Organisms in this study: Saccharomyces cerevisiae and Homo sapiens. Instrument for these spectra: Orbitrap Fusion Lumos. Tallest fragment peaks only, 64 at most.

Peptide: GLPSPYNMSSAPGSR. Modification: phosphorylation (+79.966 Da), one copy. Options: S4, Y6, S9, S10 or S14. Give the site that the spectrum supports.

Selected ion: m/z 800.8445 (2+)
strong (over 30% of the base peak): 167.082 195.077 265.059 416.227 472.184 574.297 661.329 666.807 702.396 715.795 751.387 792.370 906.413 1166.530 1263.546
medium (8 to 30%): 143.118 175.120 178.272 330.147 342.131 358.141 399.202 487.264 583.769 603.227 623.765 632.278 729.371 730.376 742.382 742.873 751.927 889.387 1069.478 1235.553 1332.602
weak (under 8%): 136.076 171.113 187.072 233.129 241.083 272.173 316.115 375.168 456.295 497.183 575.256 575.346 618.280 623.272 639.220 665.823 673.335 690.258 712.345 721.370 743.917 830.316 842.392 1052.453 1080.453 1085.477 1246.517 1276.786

It is S4, and not Y6, that fits y_11²⁺ at 583.769, y_10 at 1069.478 and y_11 at 1166.530. Evidence: y_7 at 661.329, y_9 at 906.413 and y_11 at 1166.530. Fits S4. Does not fit S9. The observation of y_7 at 661.329, y_9 at 906.413 and y_11 at 1166.530 is consistent with S4 and inconsistent with S10. S4 is the site: GLPS[Phospho]PYNMSSAPGSR.

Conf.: 0.99
Fragment annotation:
136.076,imm. Y
143.118,a_2
171.113,b_2
175.120,y_1
265.059,PS[Phospho] internal
375.168,PYN internal
399.202,y_4-NH3
416.227,y_4
487.264,y_5
574.297,y_6
575.256,y_11-NH3²⁺
583.769,y_11²⁺
618.280,y_12-H3PO4²⁺
639.220,PS[Phospho]PYN internal
661.329,y_7
666.807,y_13-H3PO4²⁺
715.795,y_13²⁺
792.370,y_8
842.392,b_8-H3PO4
889.387,y_9-NH3
906.413,y_9
1052.453,y_10-NH3
1069.478,y_10
1166.530,y_11
1235.553,y_12-H3PO4
1332.602,y_13-H3PO4